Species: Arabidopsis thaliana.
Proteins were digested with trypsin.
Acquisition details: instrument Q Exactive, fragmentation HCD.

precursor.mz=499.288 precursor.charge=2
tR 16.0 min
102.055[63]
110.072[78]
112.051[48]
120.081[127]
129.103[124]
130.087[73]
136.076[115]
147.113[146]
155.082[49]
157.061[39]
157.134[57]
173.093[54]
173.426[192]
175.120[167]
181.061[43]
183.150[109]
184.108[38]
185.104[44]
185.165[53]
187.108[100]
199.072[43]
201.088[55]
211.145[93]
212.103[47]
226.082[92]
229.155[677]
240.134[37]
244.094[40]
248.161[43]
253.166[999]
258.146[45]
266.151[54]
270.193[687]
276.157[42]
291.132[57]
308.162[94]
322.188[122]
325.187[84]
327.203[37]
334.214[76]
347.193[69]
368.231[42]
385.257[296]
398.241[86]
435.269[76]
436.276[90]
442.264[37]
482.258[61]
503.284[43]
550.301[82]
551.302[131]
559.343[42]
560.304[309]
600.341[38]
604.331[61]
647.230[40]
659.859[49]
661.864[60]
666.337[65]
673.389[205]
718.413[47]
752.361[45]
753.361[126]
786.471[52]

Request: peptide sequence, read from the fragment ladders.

A precursor at m/z 499.288 with charge 2+ means a neutral mass of 996.561 Da.

y ladder as read from the C-terminus, with water plus a proton (19.018) as the base:
y1 147.113: +128.095 = K
y2 276.157: +129.044 = E
y3 347.193: +71.036 = A
y? 503.284: +156.091 = possibly R, or G + V (order not shown)
y? 560.304: +57.020 = G
y? 673.389: +113.085 = L/I
y? 786.471: +113.082 = L/I
Between the last y ion and the whole peptide (MH+): 211.10 = possibly N + P (order not shown)

b ions, from the N-terminus, starting at a proton (1.007):
b2 212.103: +211.096 = possibly N + P (order not shown)
b3 325.187: +113.084 = L/I

Partial sequence: <211.096>LLG<156.091>AEK. L stands for leucine or isoleucine, which have the same mass.

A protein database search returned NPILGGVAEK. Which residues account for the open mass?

- NP: calculated 211.096, observed 211.096
- GV: calculated 156.090, observed 156.091
Calculated mass 996.560 Da; observed 996.561 Da.

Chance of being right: 99%
Fragment assignments: 147.113 y1, 276.157 y2, 347.193 y3, 503.284 y5, 560.304 y6, 673.389 y7, 786.471 y8, 442.264 y9 2+, 212.103 b2, 325.187 b3, 129.103 y1-H2O, 130.087 y1-NH3, 258.146 y2-H2O, 308.162 b3-NH3, 184.108 a2, 102.055 imm E